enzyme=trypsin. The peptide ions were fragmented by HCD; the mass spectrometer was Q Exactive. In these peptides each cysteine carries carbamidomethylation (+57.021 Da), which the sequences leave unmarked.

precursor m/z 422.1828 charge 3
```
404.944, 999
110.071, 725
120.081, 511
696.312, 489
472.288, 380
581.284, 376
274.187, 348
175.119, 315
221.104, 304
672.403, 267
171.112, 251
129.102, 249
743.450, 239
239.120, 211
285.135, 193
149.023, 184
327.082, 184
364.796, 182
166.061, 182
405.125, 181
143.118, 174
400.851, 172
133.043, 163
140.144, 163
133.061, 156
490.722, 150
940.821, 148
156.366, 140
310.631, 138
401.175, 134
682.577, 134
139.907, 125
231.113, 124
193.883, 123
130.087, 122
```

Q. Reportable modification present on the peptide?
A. Yes, specifically oxidation on M1.

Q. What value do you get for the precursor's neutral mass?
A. That works out to 1263.527 Da: (m/z − 1.00728) × 3.

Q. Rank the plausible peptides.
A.
  M(+15.99)HFHDCFVR | 0.99

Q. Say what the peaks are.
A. {"175.119": "y1", "274.187": "y2", "581.284": "y4", "696.312": "y5", "490.722": "y7(2+)", "221.104": "b2-CH4SO", "400.851": "parent-CH4SO(3+)", "110.071": "imm(H)", "120.081": "imm(F)", "133.043": "imm(C(cam))"}

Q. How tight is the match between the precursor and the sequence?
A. The computed m/z is 422.1832; the error is therefore -0.9 ppm.